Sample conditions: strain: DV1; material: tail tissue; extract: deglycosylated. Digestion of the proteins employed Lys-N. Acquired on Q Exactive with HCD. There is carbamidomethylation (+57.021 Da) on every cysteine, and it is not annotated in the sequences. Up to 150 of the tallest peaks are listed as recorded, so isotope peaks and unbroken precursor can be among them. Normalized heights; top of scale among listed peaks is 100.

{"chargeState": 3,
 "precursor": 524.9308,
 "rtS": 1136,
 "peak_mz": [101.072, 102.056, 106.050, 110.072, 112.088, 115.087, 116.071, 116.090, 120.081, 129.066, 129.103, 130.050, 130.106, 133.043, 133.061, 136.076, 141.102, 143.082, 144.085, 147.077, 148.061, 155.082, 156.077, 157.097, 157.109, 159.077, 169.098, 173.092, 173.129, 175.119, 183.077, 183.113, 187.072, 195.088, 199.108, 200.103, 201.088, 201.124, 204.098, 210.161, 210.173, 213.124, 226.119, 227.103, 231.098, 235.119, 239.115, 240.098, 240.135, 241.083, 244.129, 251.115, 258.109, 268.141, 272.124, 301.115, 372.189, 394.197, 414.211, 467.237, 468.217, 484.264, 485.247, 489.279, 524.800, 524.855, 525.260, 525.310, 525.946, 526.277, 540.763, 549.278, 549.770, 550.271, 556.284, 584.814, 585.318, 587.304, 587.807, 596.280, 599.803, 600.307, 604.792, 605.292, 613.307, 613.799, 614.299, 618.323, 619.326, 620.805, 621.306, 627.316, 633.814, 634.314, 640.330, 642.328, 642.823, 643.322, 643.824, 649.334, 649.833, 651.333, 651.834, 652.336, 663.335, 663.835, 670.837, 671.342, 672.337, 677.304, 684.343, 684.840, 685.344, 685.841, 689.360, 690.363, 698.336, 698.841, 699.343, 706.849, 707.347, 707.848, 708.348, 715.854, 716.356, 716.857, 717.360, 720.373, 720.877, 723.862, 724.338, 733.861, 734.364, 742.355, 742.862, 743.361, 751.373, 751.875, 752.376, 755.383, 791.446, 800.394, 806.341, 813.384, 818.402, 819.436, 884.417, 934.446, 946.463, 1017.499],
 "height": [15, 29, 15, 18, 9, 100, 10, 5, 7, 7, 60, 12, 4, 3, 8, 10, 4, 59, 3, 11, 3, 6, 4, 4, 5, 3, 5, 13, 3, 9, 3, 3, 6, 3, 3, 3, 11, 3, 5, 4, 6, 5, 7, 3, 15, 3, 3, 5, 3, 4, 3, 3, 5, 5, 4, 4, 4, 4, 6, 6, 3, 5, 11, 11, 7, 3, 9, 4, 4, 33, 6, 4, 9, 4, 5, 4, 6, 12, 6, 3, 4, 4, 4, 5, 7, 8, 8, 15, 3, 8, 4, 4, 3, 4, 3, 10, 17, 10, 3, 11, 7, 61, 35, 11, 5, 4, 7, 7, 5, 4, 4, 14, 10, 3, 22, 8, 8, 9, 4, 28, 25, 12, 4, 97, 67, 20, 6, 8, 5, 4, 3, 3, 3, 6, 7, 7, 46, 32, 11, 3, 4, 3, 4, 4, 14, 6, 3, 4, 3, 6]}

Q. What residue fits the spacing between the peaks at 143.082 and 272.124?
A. The difference is 129.042, which corresponds to glutamate (E), residue mass 129.043.

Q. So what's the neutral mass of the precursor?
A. The expression (m/z − 1.00728) × 3 evaluates to 1571.771 Da.

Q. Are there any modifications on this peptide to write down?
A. No, there is none to report.

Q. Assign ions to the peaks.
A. 106.050: y1 +S, 489.279: y4 +RQV, 618.323: y5 +E, 689.360: y6 +A, 818.402: y7 +E, 946.463: y8 +Q, 1017.499: y9 +A, 587.304: y10²⁺ +R, 651.333: y11²⁺ +Q, 715.854: y12²⁺ +E, 751.373: y13²⁺ +A, 143.082: b2 +AA, 272.124: b3 +E, 556.284: b5 +QR, 755.383: b7 +AQ, 884.417: b8 +E, 620.805: b11²⁺ +AER, 684.840: b12²⁺ +Q, 734.364: b13²⁺ +V, 600.307: y5-H2O, 671.342: y6-H2O, 672.337: y6-NH3, 800.394: y7-H2O, 642.328: y11-H2O²⁺, 642.823: y11-NH3²⁺, 706.849: y12-H2O²⁺, 742.862: y13-NH3²⁺, 115.087: a2, 244.129: a3, 173.092: internal-AE-CO, 183.077: internal-AE-H2O, 200.103: internal-AQ, 201.088: internal-AE, 240.098: internal-EQ-H2O, 258.109: internal-EQ, 414.211: internal-EQR, 484.264: internal-QRAQ, 485.247: internal-AEQR, 101.072: immonium Q, 102.056: immonium E, 112.088: immonium R-NH3, 116.090: a2 M+1, 144.085: b2 M+1, 587.807: y10²⁺ M+1, 619.326: y5 M+1, 621.306: b11²⁺ M+1, 643.322: y11-NH3²⁺ M+1, 643.824: y11-NH3²⁺ M+2, 651.834: y11²⁺ M+1, 652.336: y11²⁺ M+2, 685.344: b12²⁺ M+1, 685.841: b12²⁺ M+2, 690.363: y6 M+1, 707.347: y12-H2O²⁺ M+1, 707.848: y12-H2O²⁺ M+2, 708.348: y12-H2O²⁺ M+3, 716.356: y12²⁺ M+1, 716.857: y12²⁺ M+2, 717.360: y12²⁺ M+3, 743.361: y13-NH3²⁺ M+1, 751.875: y13²⁺ M+1, 752.376: y13²⁺ M+2

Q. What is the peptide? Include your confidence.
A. AAEQRAQEAERQVS (0.99)

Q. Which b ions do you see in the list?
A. b2, b3, b5, b7, b8, b11, b12 and b13.

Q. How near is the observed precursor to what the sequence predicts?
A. The m/z calculates to 524.9290, so the error is +3.4 ppm.

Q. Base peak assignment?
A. At m/z 115.087: a2, corresponding to the first 2 residues (AA), charge 1+, minus CO.

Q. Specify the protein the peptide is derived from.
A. Tropomyosin (A0A1I8H8N3), residues 362 to 375 (other genes whose proteins hold it: 7).